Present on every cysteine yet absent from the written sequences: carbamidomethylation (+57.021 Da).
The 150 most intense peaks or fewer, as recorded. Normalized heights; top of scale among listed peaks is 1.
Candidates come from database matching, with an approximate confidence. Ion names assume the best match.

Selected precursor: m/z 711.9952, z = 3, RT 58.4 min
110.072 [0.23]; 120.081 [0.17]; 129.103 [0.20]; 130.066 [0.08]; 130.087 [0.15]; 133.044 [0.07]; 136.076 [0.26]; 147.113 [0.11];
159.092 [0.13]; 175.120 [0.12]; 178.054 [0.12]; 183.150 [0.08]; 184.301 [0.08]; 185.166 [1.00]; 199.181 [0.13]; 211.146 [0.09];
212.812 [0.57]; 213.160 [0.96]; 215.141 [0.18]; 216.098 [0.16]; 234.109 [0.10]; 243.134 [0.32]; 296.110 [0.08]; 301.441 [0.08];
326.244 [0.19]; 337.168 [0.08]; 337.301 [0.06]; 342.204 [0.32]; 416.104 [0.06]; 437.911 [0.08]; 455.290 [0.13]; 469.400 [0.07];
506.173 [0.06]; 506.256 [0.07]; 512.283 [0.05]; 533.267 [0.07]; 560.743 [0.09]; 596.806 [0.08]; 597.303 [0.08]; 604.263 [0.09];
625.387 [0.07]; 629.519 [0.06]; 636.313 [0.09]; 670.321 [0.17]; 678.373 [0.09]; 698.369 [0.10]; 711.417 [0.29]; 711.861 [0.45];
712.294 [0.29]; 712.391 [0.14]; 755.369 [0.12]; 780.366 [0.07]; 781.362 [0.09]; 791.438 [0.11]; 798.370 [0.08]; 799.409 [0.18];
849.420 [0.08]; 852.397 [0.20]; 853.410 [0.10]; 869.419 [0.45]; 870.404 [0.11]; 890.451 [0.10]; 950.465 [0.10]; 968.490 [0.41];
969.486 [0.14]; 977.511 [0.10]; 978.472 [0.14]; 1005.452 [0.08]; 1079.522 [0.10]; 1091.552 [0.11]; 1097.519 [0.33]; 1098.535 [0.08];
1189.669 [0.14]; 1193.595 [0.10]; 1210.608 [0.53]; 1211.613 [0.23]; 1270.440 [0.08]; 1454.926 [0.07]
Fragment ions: 147.11 y1 +K; 512.28 y4 +DIH; 698.37 y5 +W; 799.41 y6 +T; 211.15 b2 +PL; 755.37 b6; 1005.45 b8 +YS; 560.74 b9^2 +D; 604.26 b10^2 +S; 129.10 y1-18; 130.09 y1-17; 183.15 a2; 110.07 imm. H; 120.08 imm. F; 136.08 imm. Y; 159.09 imm. W
Shortlist: {"PLMHEFYSDSQTWDIHK": "95%"}
Elemental formula: C97H136N24O29S | Error: +0.6 ppm | Backbone bonds with an ion: 9 of 16 | Source protein: Sucrase-isomaltase, intestinal (si, A0AC58HWA7) | Position in protein: 703-719 | Neutral mass: 2132.964 Da | Order not fixed by the main ion series: P1-L2, M3-F6, Y7-S8, D14-H16

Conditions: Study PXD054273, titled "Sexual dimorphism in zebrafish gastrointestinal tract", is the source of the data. The sample was taken from Danio rerio. Enzyme used for proteolysis: trypsin. How were the spectra acquired? On Q Exactive HF, using HCD.